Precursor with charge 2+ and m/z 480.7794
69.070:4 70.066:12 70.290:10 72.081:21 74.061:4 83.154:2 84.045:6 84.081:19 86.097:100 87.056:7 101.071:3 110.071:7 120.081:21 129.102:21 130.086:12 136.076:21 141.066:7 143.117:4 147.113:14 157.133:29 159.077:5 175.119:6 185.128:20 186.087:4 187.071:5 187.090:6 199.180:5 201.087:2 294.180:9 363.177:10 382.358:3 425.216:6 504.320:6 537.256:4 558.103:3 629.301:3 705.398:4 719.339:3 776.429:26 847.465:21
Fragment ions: y1 +K 147.11, y2 +F 294.18, y4 +PI 504.32, y6 +SN 705.40, y7 +A 776.43, y8 +A 847.47, b2 +IA 185.13, y1-H2O 129.10, y1-NH3 130.09, a2 157.13, AS-H2O internal 141.07, AS internal 159.08, Imm-P 70.07, Imm-K-NH3 84.08, Imm-L/I 86.10, Imm-N 87.06, Imm-F 120.08
What it could be:
- IAASNPIFK (prob. 0.99)
Modified residues: none | Matched intensity: 70% | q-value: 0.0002 | Organism: Flavobacterium johnsoniae | Neutral mass: 959.544 Da | Order taken from the database: S4-N5, P6-I7

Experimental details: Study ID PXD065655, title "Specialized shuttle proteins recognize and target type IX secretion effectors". In terms of species, the sample is from Flavobacterium johnsoniae. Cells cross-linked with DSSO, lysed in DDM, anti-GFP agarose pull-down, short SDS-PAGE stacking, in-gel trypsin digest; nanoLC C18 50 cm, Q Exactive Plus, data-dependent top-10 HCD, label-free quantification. Digestion of the proteins employed trypsin. The spectra were recorded on Q Exactive Plus. Multiply charged fragments may be listed at their singly charged m/z, since the data were charge-deconvoluted.